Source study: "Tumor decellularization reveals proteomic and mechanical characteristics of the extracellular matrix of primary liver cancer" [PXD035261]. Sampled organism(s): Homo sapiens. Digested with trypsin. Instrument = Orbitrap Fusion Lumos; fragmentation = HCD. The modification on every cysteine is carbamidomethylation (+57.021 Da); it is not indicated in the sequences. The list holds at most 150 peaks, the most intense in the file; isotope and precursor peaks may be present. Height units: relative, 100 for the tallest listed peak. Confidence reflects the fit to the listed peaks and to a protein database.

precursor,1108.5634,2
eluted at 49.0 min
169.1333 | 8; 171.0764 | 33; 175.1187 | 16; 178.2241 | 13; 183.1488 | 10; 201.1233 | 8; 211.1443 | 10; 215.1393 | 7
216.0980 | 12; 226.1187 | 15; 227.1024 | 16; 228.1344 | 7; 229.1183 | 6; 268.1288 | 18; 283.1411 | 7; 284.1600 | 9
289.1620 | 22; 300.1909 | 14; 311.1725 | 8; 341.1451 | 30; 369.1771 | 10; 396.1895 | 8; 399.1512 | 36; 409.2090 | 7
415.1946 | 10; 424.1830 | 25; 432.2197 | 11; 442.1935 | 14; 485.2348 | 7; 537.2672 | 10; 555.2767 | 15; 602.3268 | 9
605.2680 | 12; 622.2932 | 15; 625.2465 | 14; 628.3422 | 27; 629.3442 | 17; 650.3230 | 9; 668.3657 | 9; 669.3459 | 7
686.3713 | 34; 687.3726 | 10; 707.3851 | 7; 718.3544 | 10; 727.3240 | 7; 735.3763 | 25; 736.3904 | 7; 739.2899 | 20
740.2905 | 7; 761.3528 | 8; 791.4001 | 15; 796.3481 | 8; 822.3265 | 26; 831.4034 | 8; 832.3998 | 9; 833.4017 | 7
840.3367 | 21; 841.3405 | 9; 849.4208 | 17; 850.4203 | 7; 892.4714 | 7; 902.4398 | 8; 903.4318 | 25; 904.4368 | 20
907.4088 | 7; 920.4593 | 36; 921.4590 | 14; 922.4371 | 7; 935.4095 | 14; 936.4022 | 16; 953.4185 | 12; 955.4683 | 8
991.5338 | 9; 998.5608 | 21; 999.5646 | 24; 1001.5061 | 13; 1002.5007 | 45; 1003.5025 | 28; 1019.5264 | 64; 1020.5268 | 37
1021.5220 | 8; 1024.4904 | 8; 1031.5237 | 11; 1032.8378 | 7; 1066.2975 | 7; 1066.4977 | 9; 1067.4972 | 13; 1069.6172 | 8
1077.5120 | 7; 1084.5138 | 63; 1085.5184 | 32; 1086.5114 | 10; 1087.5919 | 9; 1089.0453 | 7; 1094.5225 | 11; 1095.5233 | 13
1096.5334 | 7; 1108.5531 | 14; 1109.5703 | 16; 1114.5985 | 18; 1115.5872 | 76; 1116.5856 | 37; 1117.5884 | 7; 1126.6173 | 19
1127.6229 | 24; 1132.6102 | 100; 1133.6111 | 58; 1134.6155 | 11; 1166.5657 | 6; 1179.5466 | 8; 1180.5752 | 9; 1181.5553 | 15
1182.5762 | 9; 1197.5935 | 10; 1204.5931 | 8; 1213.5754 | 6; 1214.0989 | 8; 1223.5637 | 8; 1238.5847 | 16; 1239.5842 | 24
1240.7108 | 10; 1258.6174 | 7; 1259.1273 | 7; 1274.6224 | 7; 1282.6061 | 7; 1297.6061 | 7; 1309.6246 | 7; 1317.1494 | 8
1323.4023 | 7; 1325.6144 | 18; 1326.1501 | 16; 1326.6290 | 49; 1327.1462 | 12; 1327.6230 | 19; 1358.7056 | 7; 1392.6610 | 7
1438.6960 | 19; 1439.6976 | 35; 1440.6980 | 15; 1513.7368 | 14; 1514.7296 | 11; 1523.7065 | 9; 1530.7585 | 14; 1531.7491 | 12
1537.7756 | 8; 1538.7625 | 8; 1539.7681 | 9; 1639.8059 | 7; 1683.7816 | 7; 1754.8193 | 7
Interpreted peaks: 686.37: y6, 1084.51: y10, 1197.59: y11, 485.23: b5, 622.29: b6, 735.38: b7, 849.42: b8, 920.46: b9, 1019.53: b10, 1132.61: b11, 1358.71: b13, 1530.76: b15, 668.37: y6-H2O, 669.35: y6-NH3, 1066.50: y10-H2O, 1067.50: y10-NH3, 1180.58: y11-NH3, 605.27: b6-NH3, 718.35: b7-NH3, 831.40: b8-H2O, 832.40: b8-NH3, 902.44: b9-H2O, 903.43: b9-NH3, 1001.51: b10-H2O, 1002.50: b10-NH3, 1114.60: b11-H2O, 1115.59: b11-NH3, 1513.74: b15-NH3, 707.39: a7, 991.53: a10, 341.15: int. PEN, 399.15: int. PEGD, 442.19: int. PENT, 555.28: int. PENTL, 625.25: int. PEGDPE, 687.37: y6 isotope, 833.40: b8-NH3 isotope, 850.42: b8 isotope, 904.44: b9-NH3 isotope, 921.46: b9 isotope, 1003.50: b10-NH3 isotope, 1020.53: b10 isotope, 1021.52: b10 2nd isotope, 1085.52: y10 isotope, 1116.59: b11-NH3 isotope, 1117.59: b11-NH3 2nd isotope, 1133.61: b11 isotope, 1134.62: b11 2nd isotope, 1514.73: b15-NH3 isotope, 1531.75: b15 isotope
Proposed sequence: QAAVDHINAVIPEGDPENTLL (fairly confident, 90%)
Elemental formula: C96H154N26O34
Monoisotopic mass: 2215.1121 Da
Share of listed intensity explained: 47%
Protein: Ras GTPase-activating-like protein IQGAP2 (IQGAP2, Q13576)
Termini: one end was not made by the enzyme
Order not shown by the fragments: Q1-D5, P12-E13, G14-D15, P16-L21